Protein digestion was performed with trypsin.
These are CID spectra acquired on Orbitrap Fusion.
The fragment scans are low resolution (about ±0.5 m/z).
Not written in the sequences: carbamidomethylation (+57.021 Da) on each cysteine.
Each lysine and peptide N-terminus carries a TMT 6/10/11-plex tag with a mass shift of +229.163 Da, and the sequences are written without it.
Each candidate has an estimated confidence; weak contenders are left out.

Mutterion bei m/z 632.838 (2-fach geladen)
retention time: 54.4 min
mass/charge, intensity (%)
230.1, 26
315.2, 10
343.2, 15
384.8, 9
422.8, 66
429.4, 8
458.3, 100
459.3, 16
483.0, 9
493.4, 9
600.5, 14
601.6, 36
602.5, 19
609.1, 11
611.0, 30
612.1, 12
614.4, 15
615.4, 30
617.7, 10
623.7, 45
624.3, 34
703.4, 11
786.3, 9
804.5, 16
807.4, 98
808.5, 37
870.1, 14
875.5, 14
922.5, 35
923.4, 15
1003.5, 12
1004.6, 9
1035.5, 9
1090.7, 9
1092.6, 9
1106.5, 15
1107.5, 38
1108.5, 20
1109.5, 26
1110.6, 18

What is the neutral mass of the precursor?
A neutral mass of 1263.661 Da follows from (m/z − 1.00728) × 2.

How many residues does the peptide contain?
It contains 10 residues.

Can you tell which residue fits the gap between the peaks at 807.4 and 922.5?
gap=115.1; residue=aspartate (D); residue mass=115.0

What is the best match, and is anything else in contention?
LDGSTTAQSR (99%)

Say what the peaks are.
807.4 = y8+; 922.5 = y9+; 343.2 = b1+; 458.3 = b2+; 703.4 = b5+; 804.5 = b6+; 875.5 = b7+; 1003.5 = b8+; 1090.7 = b9+; 315.2 = a1+; 623.7 = prec-H2O++; 459.3 = b2+ isotope; 808.5 = y8+ isotope; 923.4 = y9+ isotope; 1004.6 = b8+ isotope

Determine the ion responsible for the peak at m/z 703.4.
The signal at m/z 703.4 corresponds to b5+, namely the first 5 residues (LDGST), charge 1+.

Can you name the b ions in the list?
b1, b2, b5, b6, b7, b8 and b9.